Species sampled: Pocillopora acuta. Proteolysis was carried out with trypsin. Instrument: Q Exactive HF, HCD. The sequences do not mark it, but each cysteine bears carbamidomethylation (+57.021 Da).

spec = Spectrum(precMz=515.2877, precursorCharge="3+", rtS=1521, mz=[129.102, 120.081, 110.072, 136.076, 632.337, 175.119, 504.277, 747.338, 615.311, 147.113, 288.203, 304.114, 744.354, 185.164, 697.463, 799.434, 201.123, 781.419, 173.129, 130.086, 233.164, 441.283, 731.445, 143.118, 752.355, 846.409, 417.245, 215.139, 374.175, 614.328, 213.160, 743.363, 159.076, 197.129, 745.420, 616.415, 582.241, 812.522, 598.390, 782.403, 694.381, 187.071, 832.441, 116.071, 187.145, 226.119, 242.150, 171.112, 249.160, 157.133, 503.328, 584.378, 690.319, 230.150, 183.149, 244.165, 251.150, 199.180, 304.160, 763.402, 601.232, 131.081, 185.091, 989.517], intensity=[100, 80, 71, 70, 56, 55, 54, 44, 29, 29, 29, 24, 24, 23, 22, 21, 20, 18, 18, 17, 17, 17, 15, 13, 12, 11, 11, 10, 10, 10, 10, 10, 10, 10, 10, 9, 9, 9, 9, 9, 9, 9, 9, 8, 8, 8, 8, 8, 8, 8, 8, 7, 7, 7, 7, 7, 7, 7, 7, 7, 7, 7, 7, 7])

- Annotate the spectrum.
  175.119 y1 +R; 304.160 y2 +E; 417.245 y3 +L; 504.277 y4 +S; 632.337 y5 +Q; 745.420 y6 +L; 832.441 y7 +S; 441.283 b4; 799.434 b8; 614.328 y5-18; 615.311 y5-17; 694.381 b7-18; 781.419 b8-18; 782.403 b8-17

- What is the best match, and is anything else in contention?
  KAQLPSSSLQSLER
Confidence: secure, 99%